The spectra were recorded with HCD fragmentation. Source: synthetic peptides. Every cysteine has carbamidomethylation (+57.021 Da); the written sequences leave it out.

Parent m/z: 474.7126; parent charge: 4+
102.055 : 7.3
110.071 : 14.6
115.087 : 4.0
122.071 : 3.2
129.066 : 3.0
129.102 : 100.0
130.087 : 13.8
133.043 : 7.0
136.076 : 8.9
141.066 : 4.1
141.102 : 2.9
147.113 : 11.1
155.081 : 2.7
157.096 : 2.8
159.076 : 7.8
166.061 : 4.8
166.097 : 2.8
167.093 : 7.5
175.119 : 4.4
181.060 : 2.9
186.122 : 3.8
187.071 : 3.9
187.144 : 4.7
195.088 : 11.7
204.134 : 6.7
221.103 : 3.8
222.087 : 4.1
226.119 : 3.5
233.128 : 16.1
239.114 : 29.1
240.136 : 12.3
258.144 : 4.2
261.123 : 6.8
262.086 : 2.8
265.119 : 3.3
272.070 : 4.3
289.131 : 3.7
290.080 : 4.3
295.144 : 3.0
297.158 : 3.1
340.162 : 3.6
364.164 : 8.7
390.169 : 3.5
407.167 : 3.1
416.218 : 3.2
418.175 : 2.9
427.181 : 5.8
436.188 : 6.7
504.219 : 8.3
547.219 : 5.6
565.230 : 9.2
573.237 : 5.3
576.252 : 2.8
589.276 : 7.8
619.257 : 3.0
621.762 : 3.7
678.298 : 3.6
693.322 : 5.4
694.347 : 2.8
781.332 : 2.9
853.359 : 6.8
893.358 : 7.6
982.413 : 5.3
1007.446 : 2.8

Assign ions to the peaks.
{"129.10": "y1-18", "239.11": "b2", "110.07": "Imm-H", "130.09": "y1-17", "147.11": "y1", "565.23": "y4", "136.08": "Imm-Y", "102.06": "Imm-E", "133.04": "Imm-C(cam)", "853.36": "y6", "436.19": "y3", "427.18": "y6^2", "547.22": "y4-18", "693.32": "y5", "573.24": "y8^2", "258.14": "y2-18", "221.10": "b2-18", "621.76": "y9^2", "678.30": "PYECK internal", "340.16": "b3", "390.17": "PYE internal", "416.22": "TGEK internal", "418.18": "y3-18"}

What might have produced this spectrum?
THTGEKPYECKECEK - confident, 99%

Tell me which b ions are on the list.
b2 and b3.

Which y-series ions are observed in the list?
y1, y3, y4, y5, y6, y8 and y9.